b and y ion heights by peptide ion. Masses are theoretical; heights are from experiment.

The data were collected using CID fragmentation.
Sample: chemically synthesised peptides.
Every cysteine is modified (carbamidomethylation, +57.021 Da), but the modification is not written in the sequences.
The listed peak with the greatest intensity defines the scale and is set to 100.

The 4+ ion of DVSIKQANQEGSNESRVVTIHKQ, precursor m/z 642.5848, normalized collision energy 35
206.619|1 <y3^2+>,209.459|1 <y5^3+>,215.103|16 <b2>,242.482|1 <y6^3+>,263.161|1 <y4^2+>,272.160|1 <b5^2+>,275.171|3 <y2>,275.504|3 <y7^3+>,302.135|6 <b3>,313.685|2 <y5^2+>
327.538|1 <y8^3+>,336.190|1 <b6^2+>,356.549|1 <y9^3+>,363.219|2 <y6^2+>,399.563|1 <y10^3+>,412.230|7 <y3>,415.219|3 <b4>,428.730|2 <b8^2+>,437.577|4 <y11^3+>,466.588|2 <y12^3+>
485.595|4 <y13^3+>,490.804|1 <y8^2+>,525.314|4 <y4>,528.609|5 <y14^3+>,534.320|13 <y9^2+>,543.314|5 <b5>,557.280|26 <b10^2+>,571.296|11 <y15^3+>,581.947|7 <b16^3+>,585.791|3 <b11^2+>
609.310|9 <y16^3+>,614.970|7 <b17^3+>,626.362|19 <y5>,632.989|3 <y17^3+>,655.862|13 <y11^2+>,671.372|4 <b6>,675.675|7 <y18^3+>,686.329|1 <b13^2+>,699.378|23 <y12^2+>,725.430|5 <y6>
727.889|100 <y13^2+>,742.409|12 <b7>,750.850|13 <b14^2+>,765.056|3 <b21^3+>,792.410|83 <y14^2+>,794.366|2 <b15^2+>,807.754|13 <b22^3+>,824.499|2 <y7>,856.440|40 <y15^2+>,856.452|40 <b8>
872.416|5 <b16^2+>,913.461|5 <y16^2+>,921.951|14 <b17^2+>,948.980|3 <y17^2+>,971.485|6 <b18^2+>,980.600|1 <y8>,984.511|3 <b9>,1013.009|6 <y18^2+>,1022.009|1 <b19^2+>,1067.632|1 <y9>
1077.057|1 <y19^2+>,1078.551|2 <b20^2+>,1113.553|1 <b10>,1133.599|1 <y20^2+>,1170.575|1 <b11>,1196.675|1 <y10>,1257.607|1 <b12>,1310.718|1 <y11>,1371.650|1 <b13>

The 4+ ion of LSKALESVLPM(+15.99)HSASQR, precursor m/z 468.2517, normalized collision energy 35
152.092|1 <y2^2+>,165.113|1 <b3^2+>,175.119|6 <y1>,200.631|1 <b4^2+>,201.123|6 <b2>,229.117|2 <y6^3+>,231.127|1 <y4^2+>,257.173|2 <b5^2+>,274.643|1 <y5^2+>,278.129|1 <y7^3+>
303.178|3 <y2>,310.480|20 <y8^3+>,321.695|11 <b6^2+>,329.218|6 <b3>,343.172|23 <y6^2+>,348.175|36 <y9^3+>,365.211|12 <b7^2+>,381.198|5 <y10^3+>,390.210|15 <y3>,410.208|14 <y11^3+>
414.745|26 <b8^2+>,416.690|18 <y7^2+>,441.576|6 <b12^3+>,453.222|11 <y12^3+>,461.247|13 <y4>,471.287|1 <b9^2+>,490.917|1 <y13^3+>,494.266|2 <b14^3+>,513.340|17 <b5>,514.596|4 <y14^3+>
521.759|100 <y9^2+>,523.276|16 <b15^3+>,548.279|18 <y5>,557.294|22 <y15^3+>,565.963|1 <b16^3+>,571.293|25 <y10^2+>,586.305|69 <y16^3+>,593.331|2 <b11^2+>,614.809|54 <y11^2+>,642.382|20 <b6>
679.330|5 <y12^2+>,685.338|40 <y6>,705.376|1 <b13^2+>,729.414|12 <b7>,740.895|1 <b14^2+>,771.391|1 <y14^2+>,784.411|1 <b15^2+>,828.483|43 <b8>,832.373|1 <y7>,835.438|1 <y15^2+>
848.440|1 <b16^2+>,929.426|1 <y8>,941.567|3 <b9>,1042.510|1 <y9>

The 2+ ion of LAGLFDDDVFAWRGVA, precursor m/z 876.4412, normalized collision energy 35
355.234|4 <b4>,402.246|2 <y4>,453.253|1 <y8^2+>,502.302|6 <b5>,568.280|1 <y10^2+>,588.325|2 <y5>,617.329|9 <b6>,659.362|43 <y6>,699.328|3 <y12^2+>,732.356|13 <b7>
753.872|8 <b13^2+>,755.870|3 <y13^2+>,782.383|100 <b14^2+>,784.381|12 <y14^2+>,806.431|53 <y7>,819.899|7 <y15^2+>,831.917|91 <b15^2+>,847.383|15 <b8>,905.499|14 <y8>,946.452|22 <b9>
1020.526|15 <y9>,1093.520|14 <b10>,1135.553|12 <y10>,1164.557|2 <b11>,1250.580|27 <y11>,1350.636|2 <b12>,1397.648|35 <y12>,1506.738|1 <b13>,1510.733|1 <y13>,1563.759|1 <b14>
1567.754|2 <y14>,1638.791|1 <y15>

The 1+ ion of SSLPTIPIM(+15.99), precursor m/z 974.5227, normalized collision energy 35
279.137|1 <y2>,288.155|1 <b3>,376.190|100 <y3>,385.208|1 <b4>,486.256|1 <b5>,489.274|4 <y4>,590.322|1 <y5>,599.340|26 <b6>,687.375|36 <y6>,696.393|1 <b7>
800.459|7 <y7>,809.477|5 <b8>,887.491|1 <y8>

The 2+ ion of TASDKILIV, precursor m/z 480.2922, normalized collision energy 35
173.092|27 <b2>,231.170|23 <y2>,252.127|1 <b5^2+>,260.124|3 <b3>,293.220|1 <y5^2+>,344.254|3 <y3>,365.211|3 <b7^2+>,375.151|3 <b4>,394.250|5 <y7^2+>,421.753|35 <b8^2+>
429.768|2 <y8^2+>,457.338|17 <y4>,503.246|3 <b5>,585.433|3 <y5>,616.330|5 <b6>,700.460|8 <y6>,729.414|52 <b7>,787.492|100 <y7>,842.498|36 <b8>,858.529|2 <y8>

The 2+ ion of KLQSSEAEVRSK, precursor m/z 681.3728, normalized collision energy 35
234.145|1 <y2>,242.186|5 <b2>,337.179|1 <b6^2+>,345.201|1 <y6^2+>,370.245|3 <b3>,390.246|7 <y3>,409.722|1 <y7^2+>,437.219|1 <b8^2+>,453.238|1 <y8^2+>,457.277|2 <b4>
489.314|29 <y4>,496.754|2 <y9^2+>,544.309|3 <b5>,560.783|8 <y10^2+>,564.804|12 <b10^2+>,608.320|16 <b11^2+>,617.325|100 <y11^2+>,618.357|13 <y5>,673.352|20 <b6>,689.394|9 <y6>
744.389|2 <b7>,818.437|7 <y7>,873.431|13 <b8>,905.469|8 <y8>,972.500|2 <b9>,992.501|22 <y9>,1120.559|12 <y10>,1128.601|2 <b10>,1215.633|1 <b11>,1233.643|7 <y11>

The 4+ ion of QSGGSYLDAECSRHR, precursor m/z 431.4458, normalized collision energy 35
175.119|1 <y1>,216.098|1 <b2>,239.119|1 <y5^3+>,273.119|1 <b3>,278.159|1 <y4^2+>,282.133|1 <y6^3+>,305.812|1 <y7^3+>,312.178|1 <y2>,330.141|1 <b4>,344.154|10 <y8^3+>
358.174|3 <y5^2+>,417.173|4 <b5>,422.696|24 <y6^2+>,436.203|1 <y10^3+>,458.214|14 <y7^2+>,468.279|1 <y3>,484.221|1 <y12^3+>,503.228|4 <y13^3+>,515.728|100 <y8^2+>,516.888|21 <b14^3+>
532.239|2 <y14^3+>,572.270|15 <y9^2+>,580.236|22 <b6>,653.802|1 <y10^2+>,693.320|1 <b7>,697.318|1 <y11^2+>,706.299|1 <b13^2+>,715.342|1 <y5>,725.828|1 <y12^2+>,754.339|1 <y13^2+>
774.828|1 <b14^2+>,808.347|1 <b8>,844.384|1 <y6>,879.384|1 <b9>

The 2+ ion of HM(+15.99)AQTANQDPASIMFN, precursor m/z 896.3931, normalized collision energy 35
280.129|7 <y2>,285.102|1 <b2>,356.139|1 <b3>,411.170|23 <y3>,484.197|10 <b4>,507.209|1 <b9^2+>,524.254|6 <y4>,555.735|1 <b10^2+>,585.245|5 <b5>,591.254|4 <b11^2+>
611.286|8 <y5>,634.770|3 <b12^2+>,656.282|21 <b6>,682.323|19 <y6>,691.312|17 <b13^2+>,756.832|41 <b14^2+>,770.325|8 <b7>,779.376|44 <y7>,830.366|100 <b15^2+>,898.384|1 <b8>
1013.411|53 <b9>,1022.461|7 <y9>,1110.463|3 <b10>,1136.504|22 <y10>,1181.500|27 <b11>,1207.541|6 <y11>,1268.532|14 <b12>,1308.589|9 <y12>,1381.616|69 <b13>,1436.647|1 <y13>
1507.685|1 <y14>,1512.657|20 <b14>,1659.725|1 <b15>

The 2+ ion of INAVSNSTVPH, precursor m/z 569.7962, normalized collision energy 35
228.134|28 <b2>,253.130|36 <y2>,299.171|42 <b3>,352.198|23 <y3>,371.180|2 <y7^2+>,398.240|32 <b4>,453.246|11 <y4>,456.233|3 <y9^2+>,485.272|6 <b5>,513.254|9 <y10^2+>
540.278|13 <y5>,599.315|4 <b6>,654.321|14 <y6>,686.347|4 <b7>,741.353|100 <y7>,787.394|9 <b8>,840.421|37 <y8>,886.463|21 <b9>,911.458|46 <y9>,983.516|2 <b10>
1025.501|3 <y10>

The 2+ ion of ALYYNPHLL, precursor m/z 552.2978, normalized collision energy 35
185.128|11 <b2>,240.152|1 <y4^2+>,245.186|1 <y2>,297.174|1 <y5^2+>,348.192|22 <b3>,378.706|1 <y6^2+>,382.245|8 <y3>,430.208|1 <b7^2+>,460.237|100 <y7^2+>,479.298|40 <y4>
486.751|7 <b8^2+>,511.255|13 <b4>,516.779|6 <y8^2+>,593.341|35 <y5>,625.298|19 <b5>,722.351|1 <b6>,756.404|51 <y6>,859.410|1 <b7>,919.467|77 <y7>,972.494|1 <b8>
1032.551|1 <y8>

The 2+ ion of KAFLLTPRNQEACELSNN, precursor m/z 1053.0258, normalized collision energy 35
334.136|2 <y3>,347.208|2 <b3>,447.220|5 <y4>,460.292|8 <b4>,521.314|1 <b9^2+>,573.376|24 <b5>,576.262|2 <y5>,585.343|2 <b10^2+>,649.864|1 <b11^2+>,674.424|32 <b6>
685.383|3 <b12^2+>,716.318|2 <y12^2+>,736.293|5 <y6>,765.398|8 <b13^2+>,766.842|2 <y13^2+>,771.476|2 <b7>,807.330|8 <y7>,823.384|3 <y14^2+>,829.920|42 <b14^2+>,879.926|3 <y15^2+>
886.462|100 <b15^2+>,927.577|11 <b8>,929.978|48 <b16^2+>,936.373|10 <y8>,953.460|4 <y16^2+>,986.999|80 <b17^2+>,1041.620|6 <b9>,1064.431|1 <y9>,1169.679|13 <b10>,1178.474|2 <y10>
1298.722|33 <b11>,1334.575|4 <y11>,1369.759|30 <b12>,1431.628|88 <y12>,1529.789|5 <b13>,1532.676|45 <y13>,1645.760|15 <y14>,1658.832|15 <b14>,1758.844|7 <y15>,1771.916|6 <b15>
1858.948|1 <b16>,1905.912|2 <y16>,1976.949|1 <y17>

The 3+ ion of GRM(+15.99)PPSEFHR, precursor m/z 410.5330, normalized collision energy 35
156.593|6 <y2^2+>,175.119|24 <y1>,181.086|4 <b3^2+>,214.130|7 <b2>,229.613|12 <b4^2+>,230.127|43 <y3^2+>,278.139|24 <b5^2+>,294.648|8 <y4^2+>,312.178|51 <y2>,321.655|28 <b6^2+>
338.164|2 <y5^2+>,361.165|56 <b3>,386.176|30 <b7^2+>,386.690|17 <y6^2+>,435.217|25 <y7^2+>,458.218|8 <b4>,459.246|100 <y3>,508.735|9 <y8^2+>,528.240|13 <b9^2+>,555.271|1 <b5>
586.785|2 <y9^2+>,588.289|47 <y4>,642.303|12 <b6>,675.321|34 <y5>,771.345|17 <b7>,772.374|12 <y6>,869.426|1 <y7>,918.414|3 <b8>

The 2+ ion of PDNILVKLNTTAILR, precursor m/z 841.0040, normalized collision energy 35
288.203|2 <y2>,327.130|16 <b3>,401.287|3 <y3>,440.214|20 <b4>,447.276|1 <b8^2+>,451.277|1 <y8^2+>,472.324|4 <y4>,504.298|1 <b9^2+>,515.324|1 <y9^2+>,553.298|21 <b5>
564.859|2 <y10^2+>,573.372|7 <y5>,605.346|1 <b11^2+>,621.401|4 <y11^2+>,652.366|23 <b6>,674.420|10 <y6>,677.943|4 <y12^2+>,697.406|1 <b13^2+>,734.964|61 <y13^2+>,780.461|7 <b7>
788.462|45 <y7>,792.478|6 <y14^2+>,893.545|16 <b8>,901.547|79 <y8>,1007.588|4 <b9>,1029.641|100 <y9>,1108.636|4 <b10>,1128.710|63 <y10>,1209.684|2 <b11>,1241.794|41 <y11>
1280.721|2 <b12>,1354.878|2 <y12>,1393.805|3 <b13>,1468.921|1 <y13>,1506.889|4 <b14>,1583.948|1 <y14>